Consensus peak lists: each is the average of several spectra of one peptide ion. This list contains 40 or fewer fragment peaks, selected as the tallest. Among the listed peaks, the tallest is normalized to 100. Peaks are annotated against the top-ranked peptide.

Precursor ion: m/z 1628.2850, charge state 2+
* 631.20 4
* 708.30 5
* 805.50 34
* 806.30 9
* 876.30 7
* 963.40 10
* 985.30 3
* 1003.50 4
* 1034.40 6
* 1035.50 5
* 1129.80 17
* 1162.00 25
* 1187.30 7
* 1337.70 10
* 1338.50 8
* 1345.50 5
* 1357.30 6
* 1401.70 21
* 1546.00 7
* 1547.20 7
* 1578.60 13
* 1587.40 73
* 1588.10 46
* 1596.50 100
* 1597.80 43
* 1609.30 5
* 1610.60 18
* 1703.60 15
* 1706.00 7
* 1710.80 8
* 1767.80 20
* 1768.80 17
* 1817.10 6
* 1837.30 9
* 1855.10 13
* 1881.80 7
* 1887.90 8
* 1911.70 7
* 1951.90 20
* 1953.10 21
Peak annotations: 708.30 is y(6), 805.50 is y(7) +P, 963.40 is y(9) +SA, 1034.40 is y(10) +A, 1401.70 is y(13) +GM(+15.99)Y, 1710.80 is y(16) +TAH, 1767.80 is y(17) +G, 1951.90 is y(19) +AI, 1162.00 is y(23)(2+), 1855.10 is b(19), 631.20 is b(6)-H2O, 1003.50 is b(10)-H2O, 1035.50 is y(10) iso1, 1768.80 is y(17) iso1, 1953.10 is y(19) iso1
Best hit: EFAEATGIDSLAVAIGTAHGM(+15.99)YASAPALDFSR (prob. 0.90)
PTMs: oxidation on M21
Calculated monoisotopic mass: 3254.5554 Da
Intensity explained: 32%
Species: Escherichia coli
Order taken from the database: E1-D9, S10-V13, A14-I15, T17-H19, G20-Y22, S24-A25, A27-R32

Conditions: Taxonomy: Escherichia coli. Which fragmentation method? CID. Fragments were measured at unit resolution, so match them within 0.5 m/z.